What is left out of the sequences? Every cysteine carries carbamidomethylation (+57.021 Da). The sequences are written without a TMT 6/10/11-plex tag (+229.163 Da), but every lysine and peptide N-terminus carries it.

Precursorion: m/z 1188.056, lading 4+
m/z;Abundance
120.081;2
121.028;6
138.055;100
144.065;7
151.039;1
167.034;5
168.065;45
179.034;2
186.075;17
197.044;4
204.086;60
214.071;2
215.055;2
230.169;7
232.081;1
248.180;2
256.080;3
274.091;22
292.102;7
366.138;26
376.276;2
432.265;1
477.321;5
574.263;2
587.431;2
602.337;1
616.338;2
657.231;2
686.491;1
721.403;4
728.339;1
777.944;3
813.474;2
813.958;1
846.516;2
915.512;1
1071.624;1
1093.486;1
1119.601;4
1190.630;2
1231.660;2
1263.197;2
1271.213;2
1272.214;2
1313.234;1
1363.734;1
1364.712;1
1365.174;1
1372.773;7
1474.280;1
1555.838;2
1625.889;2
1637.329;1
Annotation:
- 376.276: y1
- 477.321: y2
- 587.431: b1
- 686.491: b2
- 846.516: b3
- 1071.624: b5
- 1231.660: b6
- 616.338: b6^2+
- 721.403: b8^2+
- 777.944: b9^2+
- 813.474: b10^2+
- 138.055: HexNAc fragment
- 144.065: HexNAc fragment
- 168.065: HexNAc-2H2O
- 186.075: HexNAc-H2O
- 204.086: HexNAc
- 274.091: NeuAc-H2O
- 292.102: NeuAc
- 366.138: HexHexNAc
- 657.231: HexHexNAcNeuAc
- 915.512: Y1^3+
- 1271.213: Y0^2+
- 1372.773: Y1^2+
- 1474.280: Y2^2+
- 230.169: tag ion
Top candidate: KVCPQCPLLAPLNDTK carrying about 2206 Da of N-glycan of unsettled composition, taking the precursor as the M+2 isotope peak (90%)
Observed mass: 4748.195 Da

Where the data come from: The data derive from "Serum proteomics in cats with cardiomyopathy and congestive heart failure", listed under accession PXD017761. The specimen is from Felis catus. Conditions of this sample: material: serum. Proteolysis: trypsin. MS used: Q Exactive.